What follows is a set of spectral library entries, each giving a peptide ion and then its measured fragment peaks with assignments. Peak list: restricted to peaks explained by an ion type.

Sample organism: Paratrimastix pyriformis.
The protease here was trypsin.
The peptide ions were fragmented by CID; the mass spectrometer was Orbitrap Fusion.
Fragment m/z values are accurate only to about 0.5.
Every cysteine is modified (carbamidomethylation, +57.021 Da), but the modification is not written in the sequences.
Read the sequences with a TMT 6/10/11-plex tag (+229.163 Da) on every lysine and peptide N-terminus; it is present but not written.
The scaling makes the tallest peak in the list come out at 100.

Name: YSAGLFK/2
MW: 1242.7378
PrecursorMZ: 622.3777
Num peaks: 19
365.3 19 a1
376.4 44 y1
377.3 6 y1+i
393.3 43 b1
394.2 6 b1+i
452.4 8 a2
480.3 34 b2
523.4 71 y2
551.3 27 b3
590.3 14 b4-H2O
608.4 28 b4
613.4 72 parent-H2O^2
636.4 15 y3
693.4 66 y4
721.4 41 b5
764.5 40 y5
833.4 7 y6-H2O
851.5 100 y6
868.5 21 b6
Assignment confidence: 99%

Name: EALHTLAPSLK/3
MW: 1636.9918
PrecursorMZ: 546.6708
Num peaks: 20
337.3 14 y4^2
372.9 3 y5^2
376.3 8 y1
377.3 2 y1+i
391.3 13 b5^2
439.0 18 b6-H2O^2
448.0 23 b6^2
474.4 10 b7-H2O^2
483.5 100 b7^2
489.3 3 y2
531.9 5 b8^2
540.8 42 parent-H2O^3
576.3 5 y3
673.4 52 y4
674.5 20 y4+i
680.5 3 b4
744.5 13 y5
745.5 4 y5+i
965.6 4 b7
966.7 2 b7+i
Assignment confidence: 99%

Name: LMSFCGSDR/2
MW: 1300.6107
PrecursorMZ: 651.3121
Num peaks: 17
315.3 13 a1
343.3 31 b1
434.2 8 y4
474.3 22 b2
561.2 19 b3
594.3 13 y5
642.5 94 parent-H2O^2
708.3 20 b4
741.3 10 y6
828.3 32 y7
868.5 24 b5
925.5 14 b6
926.5 7 b6+i
959.5 55 y8
1012.6 12 b7
1013.5 6 b7+i
1127.7 100 b8
Assignment confidence: 99%